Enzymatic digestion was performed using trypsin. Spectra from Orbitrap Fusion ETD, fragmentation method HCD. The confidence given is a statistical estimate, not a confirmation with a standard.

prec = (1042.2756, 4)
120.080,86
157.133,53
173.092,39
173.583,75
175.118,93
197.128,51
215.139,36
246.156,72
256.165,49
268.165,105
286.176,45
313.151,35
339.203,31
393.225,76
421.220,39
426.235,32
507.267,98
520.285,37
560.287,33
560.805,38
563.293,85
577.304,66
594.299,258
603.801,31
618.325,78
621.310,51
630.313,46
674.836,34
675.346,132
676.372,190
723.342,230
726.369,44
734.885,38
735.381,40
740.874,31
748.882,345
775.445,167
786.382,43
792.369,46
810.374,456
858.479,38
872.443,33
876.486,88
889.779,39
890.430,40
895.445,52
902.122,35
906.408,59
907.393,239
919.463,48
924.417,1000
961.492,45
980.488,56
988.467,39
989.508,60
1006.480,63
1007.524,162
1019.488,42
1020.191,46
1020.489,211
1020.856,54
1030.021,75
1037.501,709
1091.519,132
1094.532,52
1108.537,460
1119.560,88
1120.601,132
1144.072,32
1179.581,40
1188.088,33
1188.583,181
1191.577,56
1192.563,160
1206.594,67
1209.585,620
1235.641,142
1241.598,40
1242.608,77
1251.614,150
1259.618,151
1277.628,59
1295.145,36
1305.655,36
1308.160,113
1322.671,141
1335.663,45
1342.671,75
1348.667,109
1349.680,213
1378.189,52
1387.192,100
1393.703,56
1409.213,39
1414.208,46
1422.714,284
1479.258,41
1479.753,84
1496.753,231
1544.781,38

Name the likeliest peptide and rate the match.
#1 AALPSHVVTMLDNFPTNLHPMSQLSAAITALNSESNFAR - 0.99

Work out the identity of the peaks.
120.080 [F immonium]; 173.092 [int(TA)]; 175.118 [y1]; 197.128 [int(IT-H2O)]; 215.139 [int(IT)]; 246.156 [y2]; 256.165 [b3]; 268.165 [int(AIT-H2O)]; 286.176 [int(AIT)]; 313.151 [int(PTN)]; 393.225 [y3]; 421.220 [int(PSHV)]; 426.235 [int(PTNL)]; 507.267 [y4]; 520.285 [int(PSHVV)]; 560.805 [b11²⁺]; 563.293 [int(PTNLH)]; 577.304 [b6]; 594.299 [y5]; 618.325 [b12²⁺]; 675.346 [b13²⁺]; 676.372 [b7]; 723.342 [y6]; 748.882 [b14²⁺]; 775.445 [b8]; 792.369 [y7-H2O]; 810.374 [y7]; 858.479 [b9-H2O]; 872.443 [b24³⁺]; 876.486 [b9]; 906.408 [y8-H2O]; 907.393 [y8-NH3]; 924.417 [y8]; 961.492 [b18²⁺]; 1007.524 [b10]; 1019.488 [y9-H2O]; 1020.191 [b29³⁺]; 1030.021 [b19²⁺]; 1037.501 [y9]; 1091.519 [y10-NH3]; 1108.537 [y10]; 1119.560 [b32³⁺]; 1120.601 [b11]; 1144.072 [b21²⁺]; 1179.581 [y22²⁺]; 1192.563 [y11-NH3]; 1209.585 [y11]; 1235.641 [b12]; 1242.608 [b23-H2O²⁺]; 1251.614 [b23²⁺]; 1305.655 [y12-NH3]; 1308.160 [b24²⁺]; 1322.671 [y12]; 1335.663 [y25²⁺]; 1342.671 [b25-H2O²⁺]; 1349.680 [b13]; 1378.189 [b26-H2O²⁺]; 1387.192 [b26²⁺]; 1393.703 [y13]; 1409.213 [y26²⁺]; 1414.208 [b27-NH3²⁺]; 1422.714 [b27²⁺]; 1479.258 [b28²⁺]; 1479.753 [b28²⁺+i]; 1496.753 [b14]

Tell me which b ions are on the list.
b3, b6, b7, b8, b9, b10, b11, b12, b13, b14, b18, b19, b21, b23, b24, b26, b27, b28, b29 and b32.

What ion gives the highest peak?
m/z 924.417: y8, the last 8 residues (NSESNFAR), charge 1+.

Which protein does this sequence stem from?
Citrate synthase, mitochondrial (Cs, Q9CZU6), residues 145 to 183.

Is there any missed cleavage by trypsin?
There are none.